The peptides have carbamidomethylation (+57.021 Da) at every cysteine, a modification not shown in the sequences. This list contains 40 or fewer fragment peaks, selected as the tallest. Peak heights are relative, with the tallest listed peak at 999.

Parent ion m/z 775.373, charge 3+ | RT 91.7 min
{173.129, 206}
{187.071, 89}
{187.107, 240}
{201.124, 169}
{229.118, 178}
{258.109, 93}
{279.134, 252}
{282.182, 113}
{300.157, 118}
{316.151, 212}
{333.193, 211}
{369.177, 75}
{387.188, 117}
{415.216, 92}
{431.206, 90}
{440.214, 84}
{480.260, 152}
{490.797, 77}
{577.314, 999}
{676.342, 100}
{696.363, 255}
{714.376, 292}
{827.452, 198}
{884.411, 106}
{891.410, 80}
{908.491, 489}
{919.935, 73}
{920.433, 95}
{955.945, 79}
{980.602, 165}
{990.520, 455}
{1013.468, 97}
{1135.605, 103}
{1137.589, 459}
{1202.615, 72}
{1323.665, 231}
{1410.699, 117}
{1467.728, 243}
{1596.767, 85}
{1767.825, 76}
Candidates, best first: {"VSLDAAGNEGSWFYIHPFWK": "99%"}
Modifications: none | Molecular formula: C112H150N26O29 | Explained intensity: 74% | Bond coverage: 15 of 19 | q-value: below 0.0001 | Organism: Homo sapiens | Precursor neutral mass: 2323.097 Da | Order taken from the database: V1-S2, L3-D4, G7-N8, W19-K20
Fragment annotation:
y2 +WK	333.19
y3 +F	480.26
y4 +P	577.31
y5 +H	714.38
y6 +I	827.45
y7 +Y	990.52
y8 +F	1137.59
y9 +W	1323.67
y10 +S	1410.70
y11 +G	1467.73
y12 +E	1596.77
y14 +GN	1767.83
y14^2	884.41
y15^2 +A	919.94
b2 +VS	187.11
b4 +LD	415.22
b3-H2O	282.18
internal-SL-CO	173.13
internal-DA	187.07
internal-SL	201.12
internal-LD	229.12
internal-DAA	258.11
internal-LDA	300.16
internal-SLD	316.15
internal-SLDA	387.19
internal-PFW	431.21
y15^2 13C	920.43

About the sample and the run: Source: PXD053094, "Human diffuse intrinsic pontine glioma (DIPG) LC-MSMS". Origin (species): Homo sapiens. Recorded for this sample: material: anti-Flag immunoprecipitate from whole-cell lysate; extract: Flag affinity pull-down, SDS-PAGE gel bands. Enzymatic digestion was performed using trypsin. The spectra come from Q Exactive HF, and fragmentation was by HCD.